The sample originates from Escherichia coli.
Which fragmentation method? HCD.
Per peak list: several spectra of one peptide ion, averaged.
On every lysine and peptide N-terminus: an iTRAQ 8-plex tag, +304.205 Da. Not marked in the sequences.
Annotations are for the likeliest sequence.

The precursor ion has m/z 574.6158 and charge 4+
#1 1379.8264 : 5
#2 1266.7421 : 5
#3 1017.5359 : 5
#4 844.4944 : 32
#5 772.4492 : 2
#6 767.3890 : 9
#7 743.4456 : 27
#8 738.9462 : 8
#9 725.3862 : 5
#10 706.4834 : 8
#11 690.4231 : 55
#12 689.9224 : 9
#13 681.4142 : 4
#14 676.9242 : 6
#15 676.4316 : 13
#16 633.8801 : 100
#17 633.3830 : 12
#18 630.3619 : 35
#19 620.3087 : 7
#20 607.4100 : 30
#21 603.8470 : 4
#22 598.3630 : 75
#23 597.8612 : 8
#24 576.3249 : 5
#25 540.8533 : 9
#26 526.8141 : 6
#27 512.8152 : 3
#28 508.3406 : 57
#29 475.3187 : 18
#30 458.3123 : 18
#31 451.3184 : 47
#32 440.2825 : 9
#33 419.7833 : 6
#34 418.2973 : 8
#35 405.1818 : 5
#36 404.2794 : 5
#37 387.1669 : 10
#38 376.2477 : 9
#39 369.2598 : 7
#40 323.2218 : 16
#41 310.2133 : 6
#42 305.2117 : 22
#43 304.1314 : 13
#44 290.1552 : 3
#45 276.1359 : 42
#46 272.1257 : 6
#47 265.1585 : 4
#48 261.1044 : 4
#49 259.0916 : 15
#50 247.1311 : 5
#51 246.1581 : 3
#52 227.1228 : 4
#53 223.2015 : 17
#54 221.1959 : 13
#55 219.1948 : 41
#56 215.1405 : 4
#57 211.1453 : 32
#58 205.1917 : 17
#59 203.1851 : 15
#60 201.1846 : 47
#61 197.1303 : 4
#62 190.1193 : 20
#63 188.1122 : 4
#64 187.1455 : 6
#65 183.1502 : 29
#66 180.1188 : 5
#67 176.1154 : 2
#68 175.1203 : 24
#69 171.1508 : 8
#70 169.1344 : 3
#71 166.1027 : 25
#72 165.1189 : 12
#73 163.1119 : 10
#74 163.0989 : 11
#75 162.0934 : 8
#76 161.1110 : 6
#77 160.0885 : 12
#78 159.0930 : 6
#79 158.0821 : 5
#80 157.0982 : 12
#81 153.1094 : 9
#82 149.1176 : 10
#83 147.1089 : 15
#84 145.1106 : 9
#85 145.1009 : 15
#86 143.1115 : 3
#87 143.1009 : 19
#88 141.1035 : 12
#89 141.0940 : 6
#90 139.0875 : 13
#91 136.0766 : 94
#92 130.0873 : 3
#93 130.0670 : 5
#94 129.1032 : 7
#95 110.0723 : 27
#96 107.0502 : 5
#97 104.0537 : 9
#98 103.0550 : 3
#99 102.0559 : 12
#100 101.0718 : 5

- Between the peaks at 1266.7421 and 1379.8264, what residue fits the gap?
  The difference is 113.0843, which corresponds to leucine or isoleucine (L/I), residue mass 113.0841.

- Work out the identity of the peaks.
  y1 451.32
y2 508.34
y3 607.41
y4 706.48
b1(2+) 369.26
b2(2+) 419.78
b4(2+) 540.85
b5(2+) 598.36
b6 1266.74
b6(2+) 633.88
b7 1379.83
b7(2+) 690.42
b8(2+) 738.95
y2-NH3(2+) 246.16
b7-H2O(2+) 681.41
int. PLV 310.21
imm. E 102.06
whole tag 305.21

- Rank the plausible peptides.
  KTLEDAIPLVVGK
Estimated probability: 99%

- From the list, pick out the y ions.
  y1, y2, y3 and y4.

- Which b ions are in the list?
  b1, b2, b4, b5, b6, b7 and b8.